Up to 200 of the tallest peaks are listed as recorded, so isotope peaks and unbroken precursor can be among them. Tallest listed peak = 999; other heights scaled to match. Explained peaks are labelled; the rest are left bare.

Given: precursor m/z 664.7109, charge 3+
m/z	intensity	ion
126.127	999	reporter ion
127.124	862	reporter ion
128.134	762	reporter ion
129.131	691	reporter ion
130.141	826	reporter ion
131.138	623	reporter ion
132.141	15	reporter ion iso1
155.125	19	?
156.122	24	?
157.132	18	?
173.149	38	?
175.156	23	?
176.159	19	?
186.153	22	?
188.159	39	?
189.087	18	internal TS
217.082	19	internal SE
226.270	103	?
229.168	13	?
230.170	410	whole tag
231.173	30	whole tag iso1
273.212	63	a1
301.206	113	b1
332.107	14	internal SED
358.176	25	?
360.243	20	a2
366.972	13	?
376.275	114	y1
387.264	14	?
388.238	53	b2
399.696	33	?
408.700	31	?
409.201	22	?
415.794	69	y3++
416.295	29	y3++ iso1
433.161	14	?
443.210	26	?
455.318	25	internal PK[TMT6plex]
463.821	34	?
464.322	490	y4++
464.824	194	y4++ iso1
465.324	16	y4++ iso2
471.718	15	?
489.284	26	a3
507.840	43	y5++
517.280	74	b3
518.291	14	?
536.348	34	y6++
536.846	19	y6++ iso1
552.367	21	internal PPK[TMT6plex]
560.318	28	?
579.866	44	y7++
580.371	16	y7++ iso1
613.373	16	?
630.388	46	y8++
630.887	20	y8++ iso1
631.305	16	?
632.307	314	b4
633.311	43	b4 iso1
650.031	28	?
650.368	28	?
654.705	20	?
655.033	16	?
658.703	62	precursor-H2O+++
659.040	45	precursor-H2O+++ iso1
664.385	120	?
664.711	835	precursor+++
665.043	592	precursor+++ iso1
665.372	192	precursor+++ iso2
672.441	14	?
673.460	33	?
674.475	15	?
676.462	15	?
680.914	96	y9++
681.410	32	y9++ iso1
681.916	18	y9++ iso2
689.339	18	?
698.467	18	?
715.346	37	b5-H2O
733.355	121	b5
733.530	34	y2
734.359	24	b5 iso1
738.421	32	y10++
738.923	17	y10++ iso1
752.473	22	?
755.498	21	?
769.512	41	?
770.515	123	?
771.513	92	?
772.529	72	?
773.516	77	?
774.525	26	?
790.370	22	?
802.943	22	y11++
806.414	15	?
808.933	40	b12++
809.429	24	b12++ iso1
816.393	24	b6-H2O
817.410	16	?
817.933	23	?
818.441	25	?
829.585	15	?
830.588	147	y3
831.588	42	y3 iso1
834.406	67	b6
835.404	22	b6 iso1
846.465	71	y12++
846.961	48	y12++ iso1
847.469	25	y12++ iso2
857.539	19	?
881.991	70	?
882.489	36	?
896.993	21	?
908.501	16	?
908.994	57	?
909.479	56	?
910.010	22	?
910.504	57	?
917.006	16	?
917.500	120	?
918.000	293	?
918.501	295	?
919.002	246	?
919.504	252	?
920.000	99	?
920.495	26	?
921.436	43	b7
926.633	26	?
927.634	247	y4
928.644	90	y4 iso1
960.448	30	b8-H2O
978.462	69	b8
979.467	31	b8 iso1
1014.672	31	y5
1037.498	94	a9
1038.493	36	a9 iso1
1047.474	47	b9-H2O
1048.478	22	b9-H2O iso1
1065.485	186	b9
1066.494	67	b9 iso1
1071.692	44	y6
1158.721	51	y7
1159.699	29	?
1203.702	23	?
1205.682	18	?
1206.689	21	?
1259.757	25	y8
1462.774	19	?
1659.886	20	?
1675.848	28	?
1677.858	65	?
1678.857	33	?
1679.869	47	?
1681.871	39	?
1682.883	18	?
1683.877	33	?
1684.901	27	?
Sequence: [TMT6plex]-ASEDTTSGSPPK[TMT6plex]K[TMT6plex]
Assignment confidence: 99%
Close rivals: n/a
PTMs: a TMT 6/10/11-plex tag on the N-terminus, a TMT 6/10/11-plex tag on K12 and a TMT 6/10/11-plex tag on K13
Molecular formula: C77[13C]12H149N18[15N]3O29
Monoisotopic mass: 1991.1144 Da
Error: -1.8 ppm
Intensity explained: 75%
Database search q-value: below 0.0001
Taxon: Homo sapiens
Observed mass: 1991.111 Da
Residues the ladder does not order: none

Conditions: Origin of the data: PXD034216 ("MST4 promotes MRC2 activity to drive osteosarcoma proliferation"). The sample under study is from Homo sapiens. Conditions of this sample: strain: SaOS-2; material: osteosarcoma cells; tmt mix: MST4 overexpression and empty vector control, three replicates each. The proteins underwent trypsin digestion. Mass spectrometer Orbitrap Fusion, fragmentation HCD.